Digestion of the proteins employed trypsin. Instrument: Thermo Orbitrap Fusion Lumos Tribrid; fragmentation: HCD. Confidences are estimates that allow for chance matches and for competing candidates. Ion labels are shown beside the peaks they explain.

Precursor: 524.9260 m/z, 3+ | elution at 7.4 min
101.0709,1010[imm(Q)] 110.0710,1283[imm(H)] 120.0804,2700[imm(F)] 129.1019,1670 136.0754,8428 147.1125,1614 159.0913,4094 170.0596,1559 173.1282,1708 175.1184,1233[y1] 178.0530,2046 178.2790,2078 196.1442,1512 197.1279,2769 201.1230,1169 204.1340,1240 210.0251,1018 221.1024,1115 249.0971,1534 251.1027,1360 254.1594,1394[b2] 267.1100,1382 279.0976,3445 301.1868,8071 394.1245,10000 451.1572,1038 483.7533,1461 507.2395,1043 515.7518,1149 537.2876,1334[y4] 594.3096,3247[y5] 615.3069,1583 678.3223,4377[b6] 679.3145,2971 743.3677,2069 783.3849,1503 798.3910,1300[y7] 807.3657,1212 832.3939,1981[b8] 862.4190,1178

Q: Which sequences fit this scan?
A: PRPPDDPGFGPHQR (confident)

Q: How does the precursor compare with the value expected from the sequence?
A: The m/z should be 524.9271 in theory, so the error is -2.0 ppm.

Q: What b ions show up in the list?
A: b2, b6 and b8.

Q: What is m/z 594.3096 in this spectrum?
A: m/z 594.3096 is labelled y5, which refers to the last 5 residues (GPHQR), charge 1+.